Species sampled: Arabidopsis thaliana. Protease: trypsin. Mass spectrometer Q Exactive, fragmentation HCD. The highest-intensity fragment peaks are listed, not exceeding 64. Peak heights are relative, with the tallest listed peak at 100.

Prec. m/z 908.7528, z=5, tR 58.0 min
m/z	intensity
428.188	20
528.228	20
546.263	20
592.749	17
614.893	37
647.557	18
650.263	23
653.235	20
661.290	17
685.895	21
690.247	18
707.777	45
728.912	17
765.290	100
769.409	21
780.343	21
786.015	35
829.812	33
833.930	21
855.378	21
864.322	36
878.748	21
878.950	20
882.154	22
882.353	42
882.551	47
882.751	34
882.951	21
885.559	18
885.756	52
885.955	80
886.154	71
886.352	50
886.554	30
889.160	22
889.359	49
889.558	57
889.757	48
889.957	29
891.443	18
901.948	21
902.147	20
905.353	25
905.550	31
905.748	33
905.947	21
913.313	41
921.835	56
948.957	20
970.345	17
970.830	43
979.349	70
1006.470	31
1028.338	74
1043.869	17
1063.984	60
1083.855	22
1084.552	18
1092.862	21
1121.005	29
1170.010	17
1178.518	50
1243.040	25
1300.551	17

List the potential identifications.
{"LEEQKIDLDKPEVEDDDDNDEDDS[Phospho]EDDDEAEGHDGEAGGR": "99%"}

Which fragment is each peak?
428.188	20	y9(2+)
528.228	20	y11(2+)
546.263	20	y6
592.749	17	y12(2+)
614.893	37	?
647.557	18	y18(3+)
650.263	23	y13(2+)
653.235	20	?
661.290	17	y7
685.895	21	y19(3+)
690.247	18	?
707.777	45	y14(2+)
728.912	17	y20(3+)
765.290	100	y15(2+)
769.409	21	b13(2+)
780.343	21	y8-H2O
786.015	35	b20(3+)
829.812	33	y16(2+)
833.930	21	b14(2+)
855.378	21	y9
864.322	36	y17-H3PO4(2+)
878.748	21	?
878.950	20	?
882.154	22	?
882.353	42	?
882.551	47	?
882.751	34	?
882.951	21	?
885.559	18	?
885.756	52	?
885.955	80	?
886.154	71	?
886.352	50	?
886.554	30	?
889.160	22	precursor-H3PO4(5+)
889.359	49	precursor-H3PO4(5+)+i
889.558	57	precursor-H3PO4(5+)+2i
889.757	48	precursor-H3PO4(5+)+3i
889.957	29	?
891.443	18	b15(2+)
901.948	21	?
902.147	20	?
905.353	25	precursor-NH3(5+)
905.550	31	precursor-NH3(5+)+i
905.748	33	precursor-NH3(5+)+2i
905.947	21	precursor-NH3(5+)+3i
913.313	41	y17(2+)
921.835	56	y18-H3PO4(2+)
948.957	20	b16(2+)
970.345	17	?
970.830	43	y18(2+)
979.349	70	y19-H3PO4(2+)
1006.470	31	b17(2+)
1028.338	74	y19(2+)
1043.869	17	y20-H3PO4(2+)
1063.984	60	b18(2+)
1083.855	22	y20-H2O(2+)
1084.552	18	b9
1092.862	21	y20(2+)
1121.005	29	b19(2+)
1170.010	17	b20-NH3(2+)
1178.518	50	b20(2+)
1243.040	25	b21(2+)
1300.551	17	b22(2+)

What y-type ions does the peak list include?
y6, y7, y9, y11, y12, y13, y14, y15, y16, y17, y18, y19 and y20.

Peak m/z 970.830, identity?
The peak at m/z 970.830 belongs to y18(2+), i.e. the last 18 residues (DSEDDDEAEGHDGEAGGR), charge 2+.

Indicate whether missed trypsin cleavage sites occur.
1, namely after K5.

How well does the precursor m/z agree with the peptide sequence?
Error 0.0 ppm vs. calculated m/z 908.7528.